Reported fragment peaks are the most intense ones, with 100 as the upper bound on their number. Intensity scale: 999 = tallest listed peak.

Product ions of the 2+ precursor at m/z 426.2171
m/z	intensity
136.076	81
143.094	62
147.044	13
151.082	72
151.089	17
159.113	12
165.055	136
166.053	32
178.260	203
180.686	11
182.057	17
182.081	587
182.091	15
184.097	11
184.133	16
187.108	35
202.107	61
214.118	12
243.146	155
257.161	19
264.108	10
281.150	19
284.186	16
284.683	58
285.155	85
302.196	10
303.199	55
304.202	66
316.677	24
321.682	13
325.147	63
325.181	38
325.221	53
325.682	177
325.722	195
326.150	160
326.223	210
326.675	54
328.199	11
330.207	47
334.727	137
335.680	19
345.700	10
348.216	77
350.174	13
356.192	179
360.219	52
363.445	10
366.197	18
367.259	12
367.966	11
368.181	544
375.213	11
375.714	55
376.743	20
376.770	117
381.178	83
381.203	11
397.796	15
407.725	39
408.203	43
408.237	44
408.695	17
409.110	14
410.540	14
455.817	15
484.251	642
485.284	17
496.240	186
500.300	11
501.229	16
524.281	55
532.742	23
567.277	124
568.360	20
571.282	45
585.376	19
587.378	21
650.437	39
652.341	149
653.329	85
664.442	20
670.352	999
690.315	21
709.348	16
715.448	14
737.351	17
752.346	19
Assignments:
  182.08 y1
  281.15 y2
  368.18 y3
  496.24 y4
  567.28 y5
  709.35 y7
  214.12 b3
  285.16 b4
  356.19 b5
  484.25 b6
  571.28 b7
  670.35 b8
  350.17 y3-H2O
  652.34 b8-H2O
  653.33 b8-NH3
  257.16 a4
  328.20 a5
  159.11 SV-CO internal
  187.11 SV internal
  136.08 Y immonium
Assignment: AAAAAQSVY
Conf.: almost certain, 99%
Formula: C37H58N10O13
Calculated monoisotopic mass: 850.4185 Da
Error: +1.4 ppm
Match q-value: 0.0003
Precursor neutral mass: 850.420 Da
Residues the ladder does not order: none

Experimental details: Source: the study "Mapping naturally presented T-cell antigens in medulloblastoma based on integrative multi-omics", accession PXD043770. The sample analysed here came from Homo sapiens. Sample details: material: brain tumor tissue; clinical group: medulloblastoma; extract: HLA class I immunoprecipitation (W6/32). Digestion: none; peptides measured without protease treatment. The fragmentation method was CID, and the measurements were made on Orbitrap Fusion Lumos.